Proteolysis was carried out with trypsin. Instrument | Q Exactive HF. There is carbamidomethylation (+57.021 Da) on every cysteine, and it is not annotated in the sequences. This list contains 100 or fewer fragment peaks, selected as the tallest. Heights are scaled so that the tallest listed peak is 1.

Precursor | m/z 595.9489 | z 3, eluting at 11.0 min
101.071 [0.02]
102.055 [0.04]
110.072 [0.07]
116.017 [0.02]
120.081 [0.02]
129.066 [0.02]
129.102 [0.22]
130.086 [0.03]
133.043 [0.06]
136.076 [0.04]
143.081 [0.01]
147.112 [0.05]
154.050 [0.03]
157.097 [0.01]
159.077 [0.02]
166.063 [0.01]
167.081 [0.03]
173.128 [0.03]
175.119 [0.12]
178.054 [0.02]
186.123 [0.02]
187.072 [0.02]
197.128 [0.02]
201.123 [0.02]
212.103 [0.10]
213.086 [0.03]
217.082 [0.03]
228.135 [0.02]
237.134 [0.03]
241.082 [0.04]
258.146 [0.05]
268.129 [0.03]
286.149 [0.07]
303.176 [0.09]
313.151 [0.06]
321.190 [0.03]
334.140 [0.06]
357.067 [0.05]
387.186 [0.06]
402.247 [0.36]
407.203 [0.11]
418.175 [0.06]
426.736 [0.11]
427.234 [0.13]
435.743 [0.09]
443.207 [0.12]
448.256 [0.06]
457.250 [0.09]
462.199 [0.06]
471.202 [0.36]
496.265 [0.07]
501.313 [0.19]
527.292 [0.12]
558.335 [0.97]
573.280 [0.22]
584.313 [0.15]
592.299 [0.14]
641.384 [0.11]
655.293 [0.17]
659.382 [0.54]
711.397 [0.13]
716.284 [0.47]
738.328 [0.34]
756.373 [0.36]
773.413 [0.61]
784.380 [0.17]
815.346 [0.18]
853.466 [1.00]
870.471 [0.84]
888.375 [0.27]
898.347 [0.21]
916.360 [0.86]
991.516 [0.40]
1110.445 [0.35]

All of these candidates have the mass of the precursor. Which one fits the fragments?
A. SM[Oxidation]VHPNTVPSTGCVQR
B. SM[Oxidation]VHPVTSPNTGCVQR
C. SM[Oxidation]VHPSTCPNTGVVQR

The peptide is SM[Oxidation]VHPSTCPNTGVVQR (C).

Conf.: 99%
Annotated peaks: 101.071 Imm-Q, 110.072 Imm-H, 129.102 int. GV-28, 133.043 Imm-C(cam), 157.097 int. GV, 159.077 int. TG, 175.119 y1, 212.103 int. PN, 228.135 int. VQ, 237.134 int. VH, 258.146 int. TGV, 286.149 y2-17, 303.176 y2, 313.151 int. PNT, 321.190 y6-18^2+, 334.140 b3, 402.247 y3, 407.203 b4-64, 426.736 y8-18^2+, 427.234 y8-17^2+, 435.743 y8^2+, 443.207 a4, 471.202 b4, 501.313 y4, 558.335 y5, 641.384 y6-18, 655.293 b6, 659.382 y6, 738.328 b7-18, 773.413 y7, 853.466 y8-17, 870.471 y8, 898.347 b8-18, 916.360 b8, 1110.445 b10-17